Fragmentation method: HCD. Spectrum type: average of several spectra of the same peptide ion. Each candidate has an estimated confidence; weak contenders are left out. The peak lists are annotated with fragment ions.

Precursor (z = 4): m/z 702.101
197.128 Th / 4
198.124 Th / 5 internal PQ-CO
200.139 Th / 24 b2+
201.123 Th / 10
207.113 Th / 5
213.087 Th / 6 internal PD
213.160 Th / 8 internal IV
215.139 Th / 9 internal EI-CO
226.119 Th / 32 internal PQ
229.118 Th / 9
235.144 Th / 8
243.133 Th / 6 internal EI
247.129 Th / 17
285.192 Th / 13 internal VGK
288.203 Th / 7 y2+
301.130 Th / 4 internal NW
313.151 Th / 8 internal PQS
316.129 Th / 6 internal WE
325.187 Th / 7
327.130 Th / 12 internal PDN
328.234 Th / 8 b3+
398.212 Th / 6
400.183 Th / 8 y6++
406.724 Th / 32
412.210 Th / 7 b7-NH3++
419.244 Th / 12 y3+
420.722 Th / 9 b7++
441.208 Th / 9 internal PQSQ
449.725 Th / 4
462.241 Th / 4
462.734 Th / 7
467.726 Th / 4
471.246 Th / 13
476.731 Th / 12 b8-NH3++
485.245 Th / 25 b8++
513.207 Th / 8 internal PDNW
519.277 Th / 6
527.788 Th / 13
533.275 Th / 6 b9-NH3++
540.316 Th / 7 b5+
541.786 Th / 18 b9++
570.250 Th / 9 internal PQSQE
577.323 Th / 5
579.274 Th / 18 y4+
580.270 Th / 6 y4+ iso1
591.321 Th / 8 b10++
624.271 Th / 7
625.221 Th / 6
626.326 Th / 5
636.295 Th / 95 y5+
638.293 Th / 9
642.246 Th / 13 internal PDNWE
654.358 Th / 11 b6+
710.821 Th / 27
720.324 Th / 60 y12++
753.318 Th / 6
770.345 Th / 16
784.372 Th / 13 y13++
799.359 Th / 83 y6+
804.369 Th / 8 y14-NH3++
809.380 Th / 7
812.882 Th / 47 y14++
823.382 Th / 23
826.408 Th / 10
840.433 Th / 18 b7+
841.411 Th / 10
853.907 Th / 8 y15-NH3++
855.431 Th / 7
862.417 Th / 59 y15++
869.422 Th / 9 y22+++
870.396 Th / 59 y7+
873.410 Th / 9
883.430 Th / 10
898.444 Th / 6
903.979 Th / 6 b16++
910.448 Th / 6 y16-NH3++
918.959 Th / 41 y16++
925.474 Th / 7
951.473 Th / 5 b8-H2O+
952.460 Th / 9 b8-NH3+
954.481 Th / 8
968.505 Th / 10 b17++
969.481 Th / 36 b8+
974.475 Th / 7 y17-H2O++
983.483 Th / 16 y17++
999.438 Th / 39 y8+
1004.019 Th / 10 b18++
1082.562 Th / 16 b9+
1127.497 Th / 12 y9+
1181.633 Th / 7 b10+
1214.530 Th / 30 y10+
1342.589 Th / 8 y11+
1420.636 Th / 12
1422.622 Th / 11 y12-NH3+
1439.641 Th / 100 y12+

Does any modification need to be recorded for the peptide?
Yes, it has carbamidomethylation on C21.

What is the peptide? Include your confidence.
AKKPDNWEIVGKPQSQEAYGC[Carbamidomethyl]MLR
P(correct): 99%

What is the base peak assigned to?
It is y12+ at m/z 1439.641: the last 12 residues (PQSQEAYGCMLR), charge 1+.

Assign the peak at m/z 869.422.
m/z: 869.422 | Ion: y22+++ | Description: the last 22 residues (KPDNWEIVGKPQSQEAYGCMLR), charge 3+

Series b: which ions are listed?
b2, b3, b5, b6, b7, b8, b9, b10, b16, b17 and b18.

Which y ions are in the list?
y2, y3, y4, y5, y6, y7, y8, y9, y10, y11, y12, y13, y14, y15, y16, y17 and y22.